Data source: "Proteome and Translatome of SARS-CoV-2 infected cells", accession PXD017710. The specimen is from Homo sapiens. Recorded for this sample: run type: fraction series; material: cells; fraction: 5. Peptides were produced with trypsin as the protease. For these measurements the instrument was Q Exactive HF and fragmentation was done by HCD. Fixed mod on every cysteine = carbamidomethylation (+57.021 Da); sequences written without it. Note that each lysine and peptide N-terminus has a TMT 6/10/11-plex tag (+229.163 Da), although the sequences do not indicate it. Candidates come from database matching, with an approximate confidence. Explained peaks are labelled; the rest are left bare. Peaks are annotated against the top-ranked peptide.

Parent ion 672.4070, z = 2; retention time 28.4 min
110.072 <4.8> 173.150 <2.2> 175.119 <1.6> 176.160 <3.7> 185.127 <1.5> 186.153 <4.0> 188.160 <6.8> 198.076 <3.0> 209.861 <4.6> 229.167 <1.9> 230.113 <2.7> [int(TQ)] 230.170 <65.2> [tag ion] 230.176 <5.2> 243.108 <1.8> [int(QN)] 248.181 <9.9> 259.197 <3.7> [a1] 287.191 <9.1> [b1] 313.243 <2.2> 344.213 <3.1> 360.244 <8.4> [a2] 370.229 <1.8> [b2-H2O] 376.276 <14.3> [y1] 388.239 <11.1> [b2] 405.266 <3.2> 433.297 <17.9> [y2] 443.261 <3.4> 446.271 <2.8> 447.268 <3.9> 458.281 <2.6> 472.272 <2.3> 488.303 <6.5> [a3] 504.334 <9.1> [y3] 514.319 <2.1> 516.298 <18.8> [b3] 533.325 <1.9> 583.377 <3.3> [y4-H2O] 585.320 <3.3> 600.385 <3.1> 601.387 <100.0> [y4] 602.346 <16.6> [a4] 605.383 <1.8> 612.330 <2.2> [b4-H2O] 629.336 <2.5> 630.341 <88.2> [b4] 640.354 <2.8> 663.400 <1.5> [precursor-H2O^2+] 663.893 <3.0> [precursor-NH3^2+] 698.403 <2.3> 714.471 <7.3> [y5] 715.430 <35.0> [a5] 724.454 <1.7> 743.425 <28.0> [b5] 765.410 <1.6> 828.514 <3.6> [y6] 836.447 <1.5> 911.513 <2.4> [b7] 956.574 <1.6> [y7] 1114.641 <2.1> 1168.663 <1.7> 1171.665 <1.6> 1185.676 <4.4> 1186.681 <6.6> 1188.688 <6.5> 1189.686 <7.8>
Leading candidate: GTQNIPAGK
Reliability: firm, 99%
PTMs: only the fixed ones
Elemental formula: C53[13C]8H104N14[15N]2O17
Explained intensity: 78%
Bond coverage: 8 of 8
Protein match: Transcriptional repressor p66-alpha (GATAD2A, Q86YP4)
Stretches of unproven order: none